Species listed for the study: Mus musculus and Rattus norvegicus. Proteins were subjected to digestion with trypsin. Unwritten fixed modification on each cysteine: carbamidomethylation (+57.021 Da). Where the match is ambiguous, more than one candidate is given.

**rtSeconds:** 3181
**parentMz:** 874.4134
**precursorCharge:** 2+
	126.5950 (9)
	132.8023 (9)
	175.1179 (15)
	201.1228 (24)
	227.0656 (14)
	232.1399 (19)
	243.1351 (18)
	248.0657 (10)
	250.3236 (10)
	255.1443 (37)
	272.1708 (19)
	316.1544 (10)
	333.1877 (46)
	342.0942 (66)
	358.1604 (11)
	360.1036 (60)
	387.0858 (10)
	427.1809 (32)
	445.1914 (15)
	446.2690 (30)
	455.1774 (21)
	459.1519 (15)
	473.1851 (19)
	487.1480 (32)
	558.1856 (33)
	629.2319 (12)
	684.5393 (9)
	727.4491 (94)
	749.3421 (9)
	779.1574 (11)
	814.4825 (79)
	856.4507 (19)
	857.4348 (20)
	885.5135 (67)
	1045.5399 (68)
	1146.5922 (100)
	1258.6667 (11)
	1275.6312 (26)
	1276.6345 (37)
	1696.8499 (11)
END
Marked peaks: 1146.5922: y11, 727.4491: y7, 814.4825: y8, 1045.5399: y10, 885.5135: y9, 342.0942: b3-H2O, 360.1036: b3, 333.1877: y3, 1276.6345: y12 isotope, 446.2690: y4, 1275.6312: y12, 455.1774: b4-H2O, 473.1851: b4, 232.1399: y2, 243.1351: int LE, 175.1179: y1, 445.1914: a4, 227.0656: b2-H2O, 358.1604: int DLE
Interpretation: EDDLETCASPALLTGR
Match probability: 99%
Also possible: none
Modified residues: only the fixed ones
Chemical formula: C71H118N20O29S
Calculated monoisotopic mass: 1746.8094 Da
Error: +1.6 ppm
Backbone bonds with an ion: 11 of 15
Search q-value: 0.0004
Observed mass: 1746.812 Da
Order taken from the database: E1-D3, P10-L12